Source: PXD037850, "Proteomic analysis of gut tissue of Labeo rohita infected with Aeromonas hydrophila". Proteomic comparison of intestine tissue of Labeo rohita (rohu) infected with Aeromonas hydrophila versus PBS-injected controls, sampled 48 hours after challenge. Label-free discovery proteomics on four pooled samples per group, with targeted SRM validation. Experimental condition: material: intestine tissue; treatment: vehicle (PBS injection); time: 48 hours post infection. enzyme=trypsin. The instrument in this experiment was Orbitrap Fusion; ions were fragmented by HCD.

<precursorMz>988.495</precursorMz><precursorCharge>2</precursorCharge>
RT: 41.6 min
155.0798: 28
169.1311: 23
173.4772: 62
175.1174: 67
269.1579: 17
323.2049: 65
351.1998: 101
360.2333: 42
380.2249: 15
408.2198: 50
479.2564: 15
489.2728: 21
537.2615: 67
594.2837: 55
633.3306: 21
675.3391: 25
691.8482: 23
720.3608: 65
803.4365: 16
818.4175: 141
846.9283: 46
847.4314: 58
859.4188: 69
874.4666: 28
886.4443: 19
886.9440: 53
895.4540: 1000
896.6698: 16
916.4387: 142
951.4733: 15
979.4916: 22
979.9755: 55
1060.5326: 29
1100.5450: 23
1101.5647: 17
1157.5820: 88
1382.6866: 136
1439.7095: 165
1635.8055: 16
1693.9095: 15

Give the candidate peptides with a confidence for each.
GEPGPVGPQGLAGPSGEEGKR - very high

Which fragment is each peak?
155.0798 -> internal PG, 175.1174 -> y1+, 351.1998 -> internal PGPV, 360.2333 -> y3+, 408.2198 -> internal PGPVG, 479.2564 -> internal PVGPQ, 489.2728 -> y4+, 537.2615 -> b6+, 594.2837 -> b7+, 675.3391 -> y6+, 691.8482 -> y14++, 720.3608 -> y15++, 818.4175 -> y17++, 846.9283 -> y18++, 847.4314 -> y18++ isotope, 859.4188 -> y8+, 886.4443 -> y19-H2O++, 886.9440 -> y19-NH3++, 895.4540 -> y19++, 916.4387 -> y9+, 979.9755 -> precursor-NH3++, 1060.5326 -> b12+, 1157.5820 -> y12+, 1382.6866 -> y14+, 1439.7095 -> y15+

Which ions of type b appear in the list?
b6, b7 and b12.

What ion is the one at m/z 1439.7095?
m/z 1439.7095 is due to y15+, that is, the last 15 residues (GPQGLAGPSGEEGKR), charge 1+.

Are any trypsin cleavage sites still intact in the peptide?
1 skipped, after K20.